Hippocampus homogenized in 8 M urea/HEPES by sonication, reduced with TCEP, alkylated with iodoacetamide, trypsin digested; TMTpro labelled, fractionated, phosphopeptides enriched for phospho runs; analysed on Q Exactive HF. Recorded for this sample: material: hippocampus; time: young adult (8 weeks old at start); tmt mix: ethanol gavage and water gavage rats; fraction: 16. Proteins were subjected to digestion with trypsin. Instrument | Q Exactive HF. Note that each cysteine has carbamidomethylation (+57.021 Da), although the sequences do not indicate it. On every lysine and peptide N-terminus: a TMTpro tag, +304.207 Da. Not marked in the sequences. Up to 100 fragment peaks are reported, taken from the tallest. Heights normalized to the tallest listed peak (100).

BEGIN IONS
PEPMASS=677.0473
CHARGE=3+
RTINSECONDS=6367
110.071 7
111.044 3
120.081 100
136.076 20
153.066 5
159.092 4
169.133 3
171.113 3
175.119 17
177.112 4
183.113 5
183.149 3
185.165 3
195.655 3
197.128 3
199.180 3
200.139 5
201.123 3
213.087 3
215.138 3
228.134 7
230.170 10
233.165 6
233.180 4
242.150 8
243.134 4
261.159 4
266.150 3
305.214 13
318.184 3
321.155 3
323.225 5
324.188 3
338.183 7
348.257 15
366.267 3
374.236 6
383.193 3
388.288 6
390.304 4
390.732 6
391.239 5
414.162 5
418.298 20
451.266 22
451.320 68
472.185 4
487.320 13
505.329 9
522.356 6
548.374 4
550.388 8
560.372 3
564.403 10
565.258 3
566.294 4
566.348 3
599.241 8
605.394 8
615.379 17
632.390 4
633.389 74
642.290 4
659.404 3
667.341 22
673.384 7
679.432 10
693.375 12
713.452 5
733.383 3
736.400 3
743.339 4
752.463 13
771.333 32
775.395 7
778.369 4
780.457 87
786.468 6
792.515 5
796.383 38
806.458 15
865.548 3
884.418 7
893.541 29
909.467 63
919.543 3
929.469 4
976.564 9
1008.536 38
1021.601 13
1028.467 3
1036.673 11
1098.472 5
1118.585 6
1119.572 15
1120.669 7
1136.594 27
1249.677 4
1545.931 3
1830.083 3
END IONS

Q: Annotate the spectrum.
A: F immonium (120.081), Y immonium (136.076), y1 (175.119), internal QV-CO (200.139), internal LE-CO (215.138), internal QV (228.134), internal FL-CO (233.165), internal LQ (242.150), internal LE (243.134), internal FL (261.159), cleaved tag (305.214), y2-NH3 (321.155), y2 (338.183), a1 (390.304), b1 (418.298), y3 (451.266), b2-H2O (487.320), b2 (505.329), y4 (566.294), a3 (605.394), b3-H2O (615.379), b3 (633.389), y5 (667.341), a4 (752.463), y6-H2O (778.369), b4 (780.457), y6 (796.383), a5 (865.548), b5 (893.541), y7 (909.467), y8 (1008.536), b6 (1021.601), y9-H2O (1118.585), y9-NH3 (1119.572), b7 (1120.669), y9 (1136.594), y10 (1249.677)

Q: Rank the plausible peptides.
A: ISQFLQVLETDLYR (prob. 0.99)